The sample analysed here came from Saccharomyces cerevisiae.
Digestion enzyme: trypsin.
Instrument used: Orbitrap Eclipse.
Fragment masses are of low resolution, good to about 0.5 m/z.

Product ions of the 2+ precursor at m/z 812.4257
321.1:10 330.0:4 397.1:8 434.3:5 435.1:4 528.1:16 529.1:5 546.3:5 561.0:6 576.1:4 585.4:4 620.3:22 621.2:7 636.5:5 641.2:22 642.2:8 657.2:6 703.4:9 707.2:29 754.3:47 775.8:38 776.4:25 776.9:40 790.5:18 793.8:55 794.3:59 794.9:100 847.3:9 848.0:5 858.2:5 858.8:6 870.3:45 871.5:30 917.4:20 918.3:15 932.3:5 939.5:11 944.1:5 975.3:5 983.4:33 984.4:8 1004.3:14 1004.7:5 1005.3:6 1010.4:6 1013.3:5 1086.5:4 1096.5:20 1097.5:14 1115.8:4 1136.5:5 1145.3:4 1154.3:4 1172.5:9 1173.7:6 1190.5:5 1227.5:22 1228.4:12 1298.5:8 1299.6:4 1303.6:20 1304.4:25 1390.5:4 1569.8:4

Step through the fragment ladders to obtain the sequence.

The 2+ precursor at m/z 812.4257 corresponds to a neutral mass of 1622.837 Da.

y-ion series, C-terminus onward, starting at 19.018 (water plus a proton):
y(n) 321.1: +302.1 = a gap, left open
y(n) 434.3: +113.2 = L/I
y(n) 620.3: +186.0 = W
y(n) 707.2: +86.9 = S
y(n) 870.3: +163.1 = Y
y(n) 983.4: +113.1 = L/I
y(n) 1096.5: +113.1 = L/I
y(n) 1227.5: +131.0 = M
y(n) 1298.5: +71.0 = A
Step from the last y ion to MH+: 325.3 = a gap, left open

b series, read from the N-terminus, starting from a proton (1.007):
b(n) 397.1: +396.1 = a gap, left open
b(n) 528.1: +131.0 = M
b(n) 641.2: +113.1 = L/I
b(n) 754.3: +113.1 = L/I
b(n) 917.4: +163.1 = Y
b(n) 1004.3: +86.9 = S
b(n) 1190.5: +186.2 = W
b(n) 1303.6: +113.1 = L/I
b(n) 1390.5: +86.9 = S
MH+ minus water minus the last b ion: 215.3 = possibly K/Q + S, or N + T (order not shown)

What the steps support is <gap 325.3>AMLLYSWLS<gap 215.3>; they leave the rest open. L is written for L/I.

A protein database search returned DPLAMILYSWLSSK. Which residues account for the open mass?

325.3 = DPL (calculated 325.164)
215.3 = SK (calculated 215.127)
The peptide's calculated mass is 1622.838 Da.

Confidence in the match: 99%
Peak assignments: 754.3 b7, 870.3 y7, 983.4 y8, 871.5 y7 iso1, 707.2 y6, 641.2 b6, 1227.5 y10, 620.3 y5, 1303.6 b11, 1096.5 y9, 917.4 b8, 528.1 b5, 1004.3 b9, 1097.5 y9 iso1, 1228.4 y10 iso1, 321.1 y3, 1172.5 b10-H2O, 397.1 b4, 1298.5 y11, 984.4 y8 iso1, 642.2 b6 iso1, 621.2 y5 iso1, 434.3 y4, 1190.5 b10, 529.1 b5 iso1, 1299.6 y11 iso1, 1390.5 b12